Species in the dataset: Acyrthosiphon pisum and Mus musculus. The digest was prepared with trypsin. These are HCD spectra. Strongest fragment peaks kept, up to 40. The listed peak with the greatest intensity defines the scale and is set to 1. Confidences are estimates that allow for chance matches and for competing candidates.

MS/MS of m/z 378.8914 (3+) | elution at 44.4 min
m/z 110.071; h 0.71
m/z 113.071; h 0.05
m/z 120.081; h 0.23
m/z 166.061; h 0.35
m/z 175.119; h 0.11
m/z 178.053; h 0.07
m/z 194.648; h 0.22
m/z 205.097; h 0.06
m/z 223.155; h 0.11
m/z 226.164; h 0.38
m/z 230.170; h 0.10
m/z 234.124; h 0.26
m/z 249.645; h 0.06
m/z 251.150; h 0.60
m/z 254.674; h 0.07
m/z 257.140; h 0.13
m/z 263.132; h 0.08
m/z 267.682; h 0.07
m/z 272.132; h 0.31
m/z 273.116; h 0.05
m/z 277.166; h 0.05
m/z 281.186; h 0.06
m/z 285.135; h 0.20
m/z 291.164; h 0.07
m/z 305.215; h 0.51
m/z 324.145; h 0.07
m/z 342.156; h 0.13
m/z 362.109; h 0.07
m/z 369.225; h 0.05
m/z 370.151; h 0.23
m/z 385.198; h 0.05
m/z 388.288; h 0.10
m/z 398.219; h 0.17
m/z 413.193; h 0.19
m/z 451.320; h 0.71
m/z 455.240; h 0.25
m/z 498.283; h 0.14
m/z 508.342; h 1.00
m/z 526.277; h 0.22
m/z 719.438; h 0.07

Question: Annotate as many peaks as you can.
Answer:
451.32 y1+ +K[TMTpro]
226.16 y1++
508.34 y2+ +G
254.67 y2++
369.23 y5++ +GAT
251.15 b2+ +IH
398.22 b3+ +F
455.24 b4+ +G
526.28 b5+ +A
719.44 y5-H2O+
223.16 a2+
498.28 a5+
205.10 int. FG
257.14 int. HF-CO
285.14 int. HF
342.16 int. HFG
413.19 int. HFGA
110.07 imm. H
120.08 imm. F
305.22 cleaved tag

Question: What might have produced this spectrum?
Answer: IHFGATGK[TMTpro] (prob. 99%)

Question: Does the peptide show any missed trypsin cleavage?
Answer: Missed cleavages: none.

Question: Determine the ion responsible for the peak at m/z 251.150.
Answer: m/z 251.150, ion b2+, the first 2 residues (IH), charge 1+.